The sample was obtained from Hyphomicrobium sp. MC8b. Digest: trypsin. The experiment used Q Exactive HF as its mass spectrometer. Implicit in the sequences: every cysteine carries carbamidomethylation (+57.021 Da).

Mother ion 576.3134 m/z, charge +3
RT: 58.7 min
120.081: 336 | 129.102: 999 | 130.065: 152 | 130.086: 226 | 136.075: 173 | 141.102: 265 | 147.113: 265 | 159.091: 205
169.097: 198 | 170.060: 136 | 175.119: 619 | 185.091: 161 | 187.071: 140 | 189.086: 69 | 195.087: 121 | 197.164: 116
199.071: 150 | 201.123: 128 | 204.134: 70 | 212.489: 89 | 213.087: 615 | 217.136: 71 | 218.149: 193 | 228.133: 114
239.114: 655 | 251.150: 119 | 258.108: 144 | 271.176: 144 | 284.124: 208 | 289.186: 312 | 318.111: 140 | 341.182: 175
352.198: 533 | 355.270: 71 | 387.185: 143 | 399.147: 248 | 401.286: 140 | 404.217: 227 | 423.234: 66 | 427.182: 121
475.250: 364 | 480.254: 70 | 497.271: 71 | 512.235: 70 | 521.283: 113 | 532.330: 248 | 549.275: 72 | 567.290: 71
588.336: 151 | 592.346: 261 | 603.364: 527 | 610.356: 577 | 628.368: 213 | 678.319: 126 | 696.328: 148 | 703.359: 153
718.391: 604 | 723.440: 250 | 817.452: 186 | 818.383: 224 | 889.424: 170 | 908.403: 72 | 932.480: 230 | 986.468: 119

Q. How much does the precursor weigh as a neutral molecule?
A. Mass (neutral) 1725.918 Da, computed as (m/z − 1.00728) × 3.

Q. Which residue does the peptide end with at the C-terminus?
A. The residue is lysine (K).

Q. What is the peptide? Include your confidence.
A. ESGLKIIPADDLADAAK
Match confidence: secure
Runners-up: nothing close

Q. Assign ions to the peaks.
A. {"y1": 147.113, "y2": 218.149, "y3": 289.186, "y4": 404.217, "y5": 475.250, "y6": 588.336, "y7": 703.359, "y8": 818.383, "y9": 889.424, "y10": 986.468, "b4": 387.185, "b6": 628.368, "y1-H2O": 129.102, "y1-NH3": 130.086, "y2-NH3": 201.123, "y3-H2O": 271.176, "b2-H2O": 199.071, "b5-H2O": 497.271, "b6-H2O": 610.356, "b7-H2O": 723.440, "a2": 189.086, "internal-ADA": 258.108, "internal-PAD": 284.124, "internal-LKI": 355.270, "internal-PADD": 399.147, "internal-PADDL": 512.235}

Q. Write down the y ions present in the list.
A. y1, y2, y3, y4, y5, y6, y7, y8, y9 and y10.

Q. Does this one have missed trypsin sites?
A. Cleavage was missed after K5, for a total of 1.